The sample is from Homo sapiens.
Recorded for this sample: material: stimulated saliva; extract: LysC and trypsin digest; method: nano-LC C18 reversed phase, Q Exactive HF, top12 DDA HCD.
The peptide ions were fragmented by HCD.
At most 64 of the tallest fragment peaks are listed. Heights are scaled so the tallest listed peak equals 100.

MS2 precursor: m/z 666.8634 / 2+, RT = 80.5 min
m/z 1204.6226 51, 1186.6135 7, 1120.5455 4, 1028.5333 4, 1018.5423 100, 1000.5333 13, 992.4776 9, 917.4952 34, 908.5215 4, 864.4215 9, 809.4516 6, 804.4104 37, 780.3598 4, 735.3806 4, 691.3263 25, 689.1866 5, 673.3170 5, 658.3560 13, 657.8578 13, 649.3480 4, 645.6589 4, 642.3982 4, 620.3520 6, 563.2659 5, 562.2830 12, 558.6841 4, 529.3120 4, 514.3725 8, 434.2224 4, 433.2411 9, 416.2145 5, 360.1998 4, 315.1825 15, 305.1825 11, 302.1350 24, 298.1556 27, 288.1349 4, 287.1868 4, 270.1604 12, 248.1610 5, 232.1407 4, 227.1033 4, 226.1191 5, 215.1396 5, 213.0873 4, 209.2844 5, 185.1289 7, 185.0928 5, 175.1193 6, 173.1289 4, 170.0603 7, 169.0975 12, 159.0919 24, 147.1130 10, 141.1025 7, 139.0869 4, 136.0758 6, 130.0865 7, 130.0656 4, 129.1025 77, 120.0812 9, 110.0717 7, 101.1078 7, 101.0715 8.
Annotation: imm. Q 101.0715, a1 101.1078, y1-18 129.1025, y1-17 130.0865, y1 147.1130, imm. W 159.0919, int(TL) 215.1396, y2 248.1610, a2 287.1868, int(WT) 288.1349, b2-17 298.1556, y3 305.1825, b2 315.1825, y4-17 416.2145, y4 433.2411, b4 529.3120, y5 562.2830, b5 642.3982, prec-18(2+) 657.8578, prec-18(2+)+i 658.3560, y6-18 673.3170, y6 691.3263, y7 804.4104, y8 917.4952, y9-18 1000.5333, y9 1018.5423, b8 1028.5333, b10 1186.6135, y10 1204.6226
Match: KWTLLQ[+0.9840]EQGTK - fairly confident, 90% or KWTLLQEQ[+0.9840]GTK - doubtful, 5%
Modified residues: deamidation on Q6
Theoretical neutral mass: 1331.7085 Da
Share of listed intensity explained: 71%
Measured neutral mass: 1331.712 Da